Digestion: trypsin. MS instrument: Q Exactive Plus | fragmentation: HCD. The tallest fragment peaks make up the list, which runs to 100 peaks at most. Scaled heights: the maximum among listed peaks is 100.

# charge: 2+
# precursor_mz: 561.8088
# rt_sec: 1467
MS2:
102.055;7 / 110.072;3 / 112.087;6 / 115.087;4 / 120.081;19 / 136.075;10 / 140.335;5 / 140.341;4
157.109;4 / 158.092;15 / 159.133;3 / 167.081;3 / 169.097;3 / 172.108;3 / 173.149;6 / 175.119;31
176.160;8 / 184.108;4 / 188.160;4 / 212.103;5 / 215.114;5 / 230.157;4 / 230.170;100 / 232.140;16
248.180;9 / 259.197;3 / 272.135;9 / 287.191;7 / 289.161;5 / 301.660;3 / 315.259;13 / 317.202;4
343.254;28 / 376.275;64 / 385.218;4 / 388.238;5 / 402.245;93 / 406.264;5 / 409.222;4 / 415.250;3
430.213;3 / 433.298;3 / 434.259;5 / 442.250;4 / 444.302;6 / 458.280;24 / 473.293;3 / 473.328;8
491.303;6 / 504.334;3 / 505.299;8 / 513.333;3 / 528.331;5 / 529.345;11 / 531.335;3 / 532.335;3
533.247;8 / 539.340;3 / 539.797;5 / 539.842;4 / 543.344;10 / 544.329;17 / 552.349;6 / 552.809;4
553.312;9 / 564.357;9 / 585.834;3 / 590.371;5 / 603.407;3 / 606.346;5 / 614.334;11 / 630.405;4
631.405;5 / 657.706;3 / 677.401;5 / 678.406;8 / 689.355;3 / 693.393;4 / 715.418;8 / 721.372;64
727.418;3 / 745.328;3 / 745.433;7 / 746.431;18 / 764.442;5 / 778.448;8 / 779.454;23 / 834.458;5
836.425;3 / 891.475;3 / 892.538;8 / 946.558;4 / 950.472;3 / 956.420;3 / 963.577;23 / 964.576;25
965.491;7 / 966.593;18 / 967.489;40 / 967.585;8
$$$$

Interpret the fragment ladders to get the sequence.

Charge 2+ and m/z 561.8088 put the neutral mass of the precursor at 1121.603 Da.

y ladder from the C-terminus, baseline water + proton = 19.018:
y1 175.119: +156.101 = R
y2 289.161: +114.042 = N
y3 402.245: +113.084 = L/I
y ion 836.425: +434.180 = a gap that this step does not resolve
Step from the last y ion to MH+: 286.19 = G with the terminal +229.16

Beginning at a proton (1.007), read the b ions from the N-terminus:
b1 287.191: +286.184 = G with the terminal +229.16
b ion 606.346: +319.155 = a gap (could be R + Y, in either order)
b ion 721.372: +115.026 = D
b ion 834.458: +113.086 = L/I
(MH+ - H2O) less the final b ion: 270.14 = a gap (could be N + R, in either order)

Result: [+229.1629]-G<gap 319.155>DLNR, incomplete where a mass is shown. Each L may be isoleucine.

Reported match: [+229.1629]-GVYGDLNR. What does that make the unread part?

- VYG: calculated 319.153, observed 319.155
Whole peptide: calculated 1121.603 Da, measured 1121.603.

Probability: 98%
Fragment ions: 112.087 is R-NH3 immonium, 136.075 is Y immonium, 157.109 is y1-H2O+, 158.092 is y1-NH3+, 175.119 is y1+, 230.170 is intact tag, 259.197 is a1+, 272.135 is y2-NH3+, 287.191 is b1+, 289.161 is y2+, 385.218 is y3-NH3+, 402.245 is y3+, 552.809 is prec-H2O++, 606.346 is b4+, 721.372 is b5+, 834.458 is b6+, 836.425 is y7+